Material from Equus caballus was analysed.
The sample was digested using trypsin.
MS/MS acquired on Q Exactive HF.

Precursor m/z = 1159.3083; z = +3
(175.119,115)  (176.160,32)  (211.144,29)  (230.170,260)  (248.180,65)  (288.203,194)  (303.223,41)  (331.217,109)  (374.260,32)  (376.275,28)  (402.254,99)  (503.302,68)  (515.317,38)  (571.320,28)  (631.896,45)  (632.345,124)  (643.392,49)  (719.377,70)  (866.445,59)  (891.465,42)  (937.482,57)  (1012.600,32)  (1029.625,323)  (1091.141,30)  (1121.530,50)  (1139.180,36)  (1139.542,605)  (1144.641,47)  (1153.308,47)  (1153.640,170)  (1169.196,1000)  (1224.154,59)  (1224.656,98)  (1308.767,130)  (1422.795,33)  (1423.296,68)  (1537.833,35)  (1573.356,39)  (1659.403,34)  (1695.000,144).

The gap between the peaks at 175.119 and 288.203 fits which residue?
The difference is 113.084, which corresponds to leucine or isoleucine (L/I), residue mass 113.084.

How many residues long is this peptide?
The peptide is 28 residues long.

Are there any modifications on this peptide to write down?
Yes, the peptide has a TMT 6/10/11-plex tag on the N-terminus and a TMT 6/10/11-plex tag on K23.

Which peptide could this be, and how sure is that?
1) (+229.16)-TATESFASDPILYRPVAVALDTK(+229.16)GPEIR - near certain, 99%

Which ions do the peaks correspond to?
175.119  y1
211.144  int(PI)
230.170  cleaved tag
288.203  y2
303.223  a1
331.217  b1
374.260  a2
402.254  b2
503.302  b3
515.317  y7++
571.320  y5
632.345  b4
643.392  int(PILYR)
719.377  b5
866.445  b6
891.465  b14++
937.482  b7
1012.600  y7-NH3
1029.625  y7
1121.530  b9-H2O
1139.542  b9
1153.308  precursor-H2O+++
1153.640  precursor-NH3+++
1169.196  y19++
1224.154  b21++
1224.656  b21++ M+1
1422.795  y24++
1423.296  y24++ M+1
1537.833  y26++
1573.356  y27++
1695.000  y14

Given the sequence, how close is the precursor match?
The calculated m/z comes out at 1159.3115, for an error of -2.8 ppm.

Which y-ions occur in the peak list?
y1, y2, y5, y7, y14, y19, y24, y26 and y27.

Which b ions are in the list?
b1, b2, b3, b4, b5, b6, b7, b9, b14 and b21.

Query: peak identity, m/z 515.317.
The peak at m/z 515.317 comes from y7++, that is, the last 7 residues (TKGPEIR), charge 2+.